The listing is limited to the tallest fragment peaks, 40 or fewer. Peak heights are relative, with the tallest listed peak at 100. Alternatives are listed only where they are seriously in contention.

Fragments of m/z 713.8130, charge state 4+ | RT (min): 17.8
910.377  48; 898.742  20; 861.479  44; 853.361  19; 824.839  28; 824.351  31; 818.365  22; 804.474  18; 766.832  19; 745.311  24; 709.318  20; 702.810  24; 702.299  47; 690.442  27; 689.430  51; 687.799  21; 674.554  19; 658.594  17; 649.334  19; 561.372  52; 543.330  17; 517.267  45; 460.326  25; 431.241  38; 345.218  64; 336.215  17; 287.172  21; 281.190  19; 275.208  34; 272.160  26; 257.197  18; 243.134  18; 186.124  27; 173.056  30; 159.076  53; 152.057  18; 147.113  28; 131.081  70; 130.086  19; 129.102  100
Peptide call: SALEDKERDEDDEDGDGDGDGATGKKK
Est. probability: 90%
Molecular formula: C111H178N34O54; Calculated mass: 2851.2228 Da; Precursor mass error: +0.0 ppm; Intensity explained: 67%; Cleavages seen: 10 of 26; Protein: Methionine aminopeptidase 2 (METAP2, P50579); Location: 74-100; Measured neutral mass: 2851.223 Da
Assigned peaks: y(1) at 147.113; y(2) at 275.208; y(4) at 460.326; y(5) at 561.372; y(5)++ at 281.190; y(7) at 689.430; y(7)++ at 345.218; y(9) at 861.479; y(9)++ at 431.241; y(11)++ at 517.267; b(2) at 159.076; b(3) at 272.160; b(12)++ at 702.299; y(1)-H2O at 129.102; y(1)-NH3 at 130.086; y(2)-H2O at 257.197; y(7)-H2O++ at 336.215; a(2) at 131.081; int DG at 173.056; int GK at 186.124; int LE at 243.134; int TGK at 287.172

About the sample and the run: This sample is of Homo sapiens origin. Sample conditions: clinical group: histologically normal; time: fetal; material: gut; extract: basic reversed-phase peptide fractionation; method: basic reversed-phase fractionation, LTQ Orbitrap Elite; fraction: 02. The protease used was trypsin. Note that fragmentation was by HCD.